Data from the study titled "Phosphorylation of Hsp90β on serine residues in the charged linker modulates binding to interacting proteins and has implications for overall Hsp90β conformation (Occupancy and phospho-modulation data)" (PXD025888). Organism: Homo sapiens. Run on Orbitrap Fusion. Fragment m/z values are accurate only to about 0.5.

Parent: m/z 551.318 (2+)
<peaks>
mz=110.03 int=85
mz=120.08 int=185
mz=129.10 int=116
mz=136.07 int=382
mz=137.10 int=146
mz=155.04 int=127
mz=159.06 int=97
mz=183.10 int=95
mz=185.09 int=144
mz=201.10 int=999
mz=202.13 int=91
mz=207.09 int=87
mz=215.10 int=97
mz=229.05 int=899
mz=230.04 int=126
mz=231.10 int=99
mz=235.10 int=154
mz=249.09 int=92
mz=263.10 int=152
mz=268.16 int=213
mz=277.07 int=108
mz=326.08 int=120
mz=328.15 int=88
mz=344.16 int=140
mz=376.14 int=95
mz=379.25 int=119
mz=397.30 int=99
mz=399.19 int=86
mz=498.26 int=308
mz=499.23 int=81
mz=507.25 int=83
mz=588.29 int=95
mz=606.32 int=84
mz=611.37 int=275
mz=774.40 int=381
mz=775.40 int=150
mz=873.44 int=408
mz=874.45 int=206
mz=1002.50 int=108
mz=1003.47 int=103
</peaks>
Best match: VEVYLTELK[Label:13C(6)15N(2)] (confident)
PTMs: a heavy SILAC label on K9; Molecular formula: C45[13C]6H84N8[15N]2O16; Monoisotopic mass: 1100.6209 Da; Source protein: Ubiquitin carboxyl-terminal hydrolase 15 (USP15, Q9Y4E8); Position in protein: 129-137; Protein's organism: Homo sapiens
Identified fragments: 201.10 = a2, 229.05 = b2, 873.44 = y7, 136.07 = immonium Y, 774.40 = y6, 498.26 = y4, 611.37 = y5, 268.16 = y2, 874.45 = y7 isotope, 775.40 = y6 isotope, 155.04 = y1, 1002.50 = y8, 397.30 = y3, 328.15 = b3, 499.23 = y4 isotope